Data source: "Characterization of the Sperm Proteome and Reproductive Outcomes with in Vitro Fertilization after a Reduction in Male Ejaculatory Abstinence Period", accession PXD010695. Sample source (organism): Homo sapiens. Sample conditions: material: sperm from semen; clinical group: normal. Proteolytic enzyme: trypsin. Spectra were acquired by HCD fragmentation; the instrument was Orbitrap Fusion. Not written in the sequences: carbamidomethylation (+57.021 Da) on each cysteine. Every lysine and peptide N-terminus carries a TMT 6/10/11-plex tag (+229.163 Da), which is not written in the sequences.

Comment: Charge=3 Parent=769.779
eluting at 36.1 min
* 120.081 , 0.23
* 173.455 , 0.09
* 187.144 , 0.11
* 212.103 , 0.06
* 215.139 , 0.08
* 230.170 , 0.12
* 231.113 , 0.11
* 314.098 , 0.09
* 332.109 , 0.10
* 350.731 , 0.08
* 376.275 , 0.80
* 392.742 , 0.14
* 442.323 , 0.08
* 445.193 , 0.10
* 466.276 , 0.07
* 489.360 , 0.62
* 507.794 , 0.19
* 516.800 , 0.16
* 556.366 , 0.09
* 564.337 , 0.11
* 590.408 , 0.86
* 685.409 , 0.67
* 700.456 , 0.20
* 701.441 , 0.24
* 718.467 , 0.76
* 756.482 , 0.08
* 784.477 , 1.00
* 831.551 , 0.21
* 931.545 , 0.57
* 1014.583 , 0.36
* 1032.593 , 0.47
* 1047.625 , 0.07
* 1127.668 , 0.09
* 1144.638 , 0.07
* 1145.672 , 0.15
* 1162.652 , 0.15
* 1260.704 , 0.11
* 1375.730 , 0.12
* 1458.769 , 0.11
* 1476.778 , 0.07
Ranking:
* LVNEVFTIDDTLQTLK (very high)
Matched intensity: 91%
Bond coverage: 14 of 15
Protein match: Tektin-5 (TEKT5, Q96M29)
Location: 415-430
Species: Homo sapiens
Order not shown by the fragments: L1-V2
Labelled peaks: 120.081 (Imm-F), 187.144 (int(TI-CO)), 215.139 (int(TI)), 230.170 (whole tag), 314.098 (int(DDT-H2O)), 332.109 (int(DDT)), 350.731 (y4-H2O++), 376.275 (y1+), 442.323 (b2+), 445.193 (int(TIDD)), 489.360 (y2+), 556.366 (b3+), 590.408 (y3+), 685.409 (b4+), 700.456 (y4-H2O+), 701.441 (y4-NH3+), 718.467 (y4+), 756.482 (a5+), 784.477 (b5+), 831.551 (y5+), 931.545 (b6+), 1014.583 (b7-H2O+), 1032.593 (b7+), 1047.625 (y7+), 1127.668 (b8-H2O+), 1144.638 (y8-H2O+), 1145.672 (b8+), 1162.652 (y8+), 1260.704 (b9+), 1375.730 (b10+), 1458.769 (b11-H2O+), 1476.778 (b11+)